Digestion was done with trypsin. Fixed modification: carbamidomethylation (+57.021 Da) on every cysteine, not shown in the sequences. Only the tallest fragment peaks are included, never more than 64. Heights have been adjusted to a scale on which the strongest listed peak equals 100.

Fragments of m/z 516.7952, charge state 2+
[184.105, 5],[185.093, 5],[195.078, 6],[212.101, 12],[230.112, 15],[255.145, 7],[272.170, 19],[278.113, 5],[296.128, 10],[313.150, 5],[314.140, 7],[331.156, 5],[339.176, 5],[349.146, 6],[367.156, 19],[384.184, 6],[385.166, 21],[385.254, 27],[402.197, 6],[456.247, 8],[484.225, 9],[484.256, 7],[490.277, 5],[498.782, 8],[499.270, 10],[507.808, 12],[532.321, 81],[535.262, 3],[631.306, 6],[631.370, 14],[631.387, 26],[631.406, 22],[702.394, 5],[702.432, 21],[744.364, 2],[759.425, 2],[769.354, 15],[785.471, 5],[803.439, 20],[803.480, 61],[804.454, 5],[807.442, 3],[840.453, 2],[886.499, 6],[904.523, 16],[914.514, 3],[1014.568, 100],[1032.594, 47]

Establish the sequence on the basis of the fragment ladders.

Precursor: m/z 516.7952; charge: 2+; neutral mass: 1031.576 Da.

For the y series, read from the C-terminus and start from water plus a proton (19.018):
y2 272.170: +253.152 = possibly P + R (order not shown)
y3 385.254: +113.084 = L/I
y4 532.321: +147.067 = F
y5 631.387: +99.066 = V
y6 702.432: +71.045 = A
y7 803.480: +101.048 = T
y8 904.523: +101.043 = T
Gap between the last y ion and the whole peptide (MH+): 128.06 = Q

The b ions, taken from the N-terminus, build up from a proton (1.007):
b2 230.112: +229.105 = possibly Q + T (order not shown)
b3 331.156: +101.044 = T
b4 402.197: +71.041 = A

Putting the steps together: QTTAVFL<gap 253.152>. This is not a full sequence. L stands for leucine or isoleucine, which have the same mass.

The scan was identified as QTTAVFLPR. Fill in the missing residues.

PR weighs 253.154, for the gap of 253.152.
The whole peptide comes to 1031.576 Da, against 1031.576 measured.

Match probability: 0.99
Annotation: y4 = 532.321 | y7 = 803.480 | y3 = 385.254 | y5 = 631.387 | b4-NH3 = 385.166 | y6 = 702.432 | y2 = 272.170 | y8 = 904.523 | b2 = 230.112 | b2-H2O = 212.101 | y2-NH3 = 255.145 | y8-H2O = 886.499 | b4-H2O = 384.184 | b4 = 402.197 | b6-NH3 = 631.306 | b3 = 331.156 | y7-H2O = 785.471 | b3-H2O = 313.150 | b8-H2O = 840.453